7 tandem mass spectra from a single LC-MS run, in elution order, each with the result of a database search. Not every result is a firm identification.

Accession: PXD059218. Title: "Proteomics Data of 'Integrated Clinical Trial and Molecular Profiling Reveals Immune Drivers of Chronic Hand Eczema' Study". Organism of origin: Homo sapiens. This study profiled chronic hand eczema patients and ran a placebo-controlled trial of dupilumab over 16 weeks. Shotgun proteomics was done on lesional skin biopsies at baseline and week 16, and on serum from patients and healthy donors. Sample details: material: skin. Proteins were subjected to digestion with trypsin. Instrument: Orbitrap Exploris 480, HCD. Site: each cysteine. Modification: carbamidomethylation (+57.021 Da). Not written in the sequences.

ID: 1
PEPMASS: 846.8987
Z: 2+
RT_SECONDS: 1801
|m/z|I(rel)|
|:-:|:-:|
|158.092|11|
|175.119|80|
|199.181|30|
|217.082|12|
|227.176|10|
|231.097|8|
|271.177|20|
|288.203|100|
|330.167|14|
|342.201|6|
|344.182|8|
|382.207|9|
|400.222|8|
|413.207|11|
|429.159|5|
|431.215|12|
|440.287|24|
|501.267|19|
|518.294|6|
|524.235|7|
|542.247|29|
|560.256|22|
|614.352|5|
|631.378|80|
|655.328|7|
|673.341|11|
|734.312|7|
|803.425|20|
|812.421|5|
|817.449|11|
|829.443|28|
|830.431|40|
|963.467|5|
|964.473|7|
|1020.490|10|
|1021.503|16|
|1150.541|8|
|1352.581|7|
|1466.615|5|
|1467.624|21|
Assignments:
440.287 → y4
963.467 → y8
1020.490 → y9 +G
1466.615 → y13
227.176 → b2 +II
342.201 → b3 +D
199.181 → a2
Interpretation: IIDSDEGPECHPPVK (confidence 90%)
PTMs: only the fixed ones; Precursor error: +0.2 ppm; Residues the ladder does not order: S4-E6, P8-H11, P12-K15

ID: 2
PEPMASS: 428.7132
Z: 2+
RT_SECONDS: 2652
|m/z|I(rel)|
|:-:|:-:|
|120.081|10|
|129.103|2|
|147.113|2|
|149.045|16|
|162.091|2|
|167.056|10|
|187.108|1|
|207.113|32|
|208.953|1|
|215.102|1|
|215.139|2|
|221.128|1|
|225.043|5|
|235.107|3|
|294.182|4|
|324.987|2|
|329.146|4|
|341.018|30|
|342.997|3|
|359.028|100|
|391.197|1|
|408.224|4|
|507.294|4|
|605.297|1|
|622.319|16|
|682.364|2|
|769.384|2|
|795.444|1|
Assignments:
147.113 → y1 +K
294.182 → y2 +F
408.224 → y3 +N
507.294 → y4 +V
622.319 → y5 +D
769.384 → y6 +F
235.107 → b2 +SF
129.103 → y1-H2O
391.197 → y3-NH3
605.297 → y5-NH3
207.113 → a2
329.146 → int. DVN
120.081 → immonium F
Interpretation: SFDVNFK (confidence 99%)
PTMs: none; Precursor error: -1.0 ppm; Residues the ladder does not order: none

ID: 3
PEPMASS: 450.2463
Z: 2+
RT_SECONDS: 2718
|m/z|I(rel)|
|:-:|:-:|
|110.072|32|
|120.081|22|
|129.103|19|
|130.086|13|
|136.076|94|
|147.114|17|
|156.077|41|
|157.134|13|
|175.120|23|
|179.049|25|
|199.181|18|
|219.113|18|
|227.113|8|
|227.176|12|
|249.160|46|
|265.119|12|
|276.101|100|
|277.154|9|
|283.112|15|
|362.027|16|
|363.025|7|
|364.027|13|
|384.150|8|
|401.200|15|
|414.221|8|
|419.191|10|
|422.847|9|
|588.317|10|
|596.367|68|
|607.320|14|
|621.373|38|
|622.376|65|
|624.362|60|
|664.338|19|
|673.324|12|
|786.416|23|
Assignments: none
Interpretation: unknown

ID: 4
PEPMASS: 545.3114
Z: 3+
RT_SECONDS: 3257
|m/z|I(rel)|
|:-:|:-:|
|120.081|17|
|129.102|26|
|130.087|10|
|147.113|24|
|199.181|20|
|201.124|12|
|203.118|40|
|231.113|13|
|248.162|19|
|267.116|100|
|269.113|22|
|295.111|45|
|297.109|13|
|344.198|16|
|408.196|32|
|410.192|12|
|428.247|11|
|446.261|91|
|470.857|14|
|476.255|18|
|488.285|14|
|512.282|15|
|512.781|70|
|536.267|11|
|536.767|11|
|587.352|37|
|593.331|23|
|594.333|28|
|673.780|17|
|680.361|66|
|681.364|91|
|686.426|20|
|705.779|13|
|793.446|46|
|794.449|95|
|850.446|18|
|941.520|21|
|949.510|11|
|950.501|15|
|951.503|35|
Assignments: none
Interpretation: unknown
Several fragments fit a peptide of similar m/z: M(+15.99)FLSFPTTK/2 at m/z 544.28, with y1 147.113, y2 248.162, b2 295.111, b3 408.196, y4 446.261, y5 593.331, y6 680.361, y7 793.446

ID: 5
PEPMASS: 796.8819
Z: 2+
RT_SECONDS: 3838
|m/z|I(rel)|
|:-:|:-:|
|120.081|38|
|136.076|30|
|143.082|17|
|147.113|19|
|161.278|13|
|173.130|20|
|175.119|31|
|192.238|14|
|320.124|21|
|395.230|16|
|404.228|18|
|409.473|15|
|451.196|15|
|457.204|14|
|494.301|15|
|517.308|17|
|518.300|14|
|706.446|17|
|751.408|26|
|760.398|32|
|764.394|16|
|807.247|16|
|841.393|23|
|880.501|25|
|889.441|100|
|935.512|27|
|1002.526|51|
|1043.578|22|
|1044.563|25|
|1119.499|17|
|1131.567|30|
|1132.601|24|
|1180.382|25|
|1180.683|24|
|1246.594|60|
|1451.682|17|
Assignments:
175.119 → y1 +R
404.228 → y3 +TQ
517.308 → y4 +L
760.398 → y6 +QD
889.441 → y7 +E
1002.526 → y8 +I
1131.567 → y9 +E
1246.594 → y10 +D
143.082 → b2 +AA
320.124 → int. GFD
120.081 → immonium F
Interpretation: AAGFDEIEQDLTQR (confidence 99%)
PTMs: none; Precursor error: +0.9 ppm; Residues the ladder does not order: G3-F4, Q9-D10, T12-Q13

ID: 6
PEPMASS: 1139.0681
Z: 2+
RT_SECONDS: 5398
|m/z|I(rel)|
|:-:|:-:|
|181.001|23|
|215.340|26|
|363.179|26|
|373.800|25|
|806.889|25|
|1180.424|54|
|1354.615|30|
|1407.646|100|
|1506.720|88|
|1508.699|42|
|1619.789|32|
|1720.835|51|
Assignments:
363.179 → y3 +GMR
1407.646 → y12
1619.789 → y14 +IV
1720.835 → y15 +T
Interpretation: TLDNLTIVTTDLEQEVEGMR (confidence 90%)
PTMs: none; Precursor error: +0.5 ppm; Residues the ladder does not order: T1-L5, I7-V8, T9-E17, G18-R20

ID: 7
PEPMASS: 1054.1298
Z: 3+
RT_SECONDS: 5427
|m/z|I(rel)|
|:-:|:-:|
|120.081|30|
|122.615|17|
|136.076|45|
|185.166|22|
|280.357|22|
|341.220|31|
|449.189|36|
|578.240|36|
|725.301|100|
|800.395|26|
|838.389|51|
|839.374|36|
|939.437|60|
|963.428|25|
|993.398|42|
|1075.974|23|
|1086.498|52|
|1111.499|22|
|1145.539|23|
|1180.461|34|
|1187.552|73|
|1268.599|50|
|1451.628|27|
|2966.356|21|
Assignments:
449.189 → y3 +NCR
578.240 → y4 +E
725.301 → y5 +F
838.389 → y6 +I
939.437 → y7 +T
1086.498 → y8 +F
1187.552 → y9 +T
993.398 → b8
1451.628 → b12
1075.974 → y17-NH3^2+
120.081 → immonium F
136.076 → immonium Y
Interpretation: IEDENDNYPIFTEETYTFTIFENCR (confidence 90%)
PTMs: only the fixed ones; Precursor error: +0.6 ppm; Residues the ladder does not order: I1-Y8, P9-T12, E13-Y16, N23-R25